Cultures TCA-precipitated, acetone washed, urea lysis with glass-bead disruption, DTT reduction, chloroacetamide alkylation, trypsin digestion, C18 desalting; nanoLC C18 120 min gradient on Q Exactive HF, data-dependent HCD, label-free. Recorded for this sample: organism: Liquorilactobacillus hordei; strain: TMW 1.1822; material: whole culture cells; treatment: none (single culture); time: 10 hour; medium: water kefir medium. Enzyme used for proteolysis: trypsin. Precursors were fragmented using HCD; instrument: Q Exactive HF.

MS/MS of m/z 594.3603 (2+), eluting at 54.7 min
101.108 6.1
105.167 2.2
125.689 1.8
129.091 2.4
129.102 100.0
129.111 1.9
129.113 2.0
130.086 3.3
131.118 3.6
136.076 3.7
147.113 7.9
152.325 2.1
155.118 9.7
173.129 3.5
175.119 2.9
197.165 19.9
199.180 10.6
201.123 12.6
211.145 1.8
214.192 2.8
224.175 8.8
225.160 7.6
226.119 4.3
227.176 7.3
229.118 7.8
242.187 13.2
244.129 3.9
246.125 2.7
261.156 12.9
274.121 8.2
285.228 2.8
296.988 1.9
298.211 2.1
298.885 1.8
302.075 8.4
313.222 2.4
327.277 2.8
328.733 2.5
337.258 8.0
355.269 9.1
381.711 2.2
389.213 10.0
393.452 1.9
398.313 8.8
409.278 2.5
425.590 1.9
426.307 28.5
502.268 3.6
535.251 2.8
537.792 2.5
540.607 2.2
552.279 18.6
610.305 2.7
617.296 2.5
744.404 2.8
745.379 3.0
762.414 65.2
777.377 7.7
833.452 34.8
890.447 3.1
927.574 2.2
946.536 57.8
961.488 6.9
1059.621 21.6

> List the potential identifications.
KLLAPIYGANK
Match confidence: confident

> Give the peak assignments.
129.102 (y1-H2O), 762.414 (y7), 946.536 (y9), 833.452 (y8), 426.307 (b4), 1059.621 (y10), 552.279 (y5), 242.187 (b2), 261.156 (y2), 199.180 (internal LL-CO), 389.213 (y4), 355.269 (b3), 398.313 (a4), 224.175 (b2-H2O), 337.258 (b3-H2O), 147.113 (y1), 225.160 (b2-NH3), 227.176 (internal LL), 101.108 (a1), 244.129 (y2-NH3), 136.076 (immonium Y), 502.268 (internal PIYGA), 130.086 (y1-NH3), 327.277 (a3), 535.251 (y5-NH3), 214.192 (a2), 409.278 (b4-NH3), 927.574 (b9), 381.711 (y7²⁺), 298.211 (internal LLA), 211.145 (internal PI)

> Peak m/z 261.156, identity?
The ion observed at m/z 261.156 is y2. It represents the last 2 residues (NK), charge 1+.

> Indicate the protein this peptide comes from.
Flagellar M-ring protein (BSQ49_11015, A0A3S6QS35, Liquorilactobacillus hordei), residues 252 to 262.

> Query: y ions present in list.
y1, y2, y4, y5, y7, y8, y9 and y10.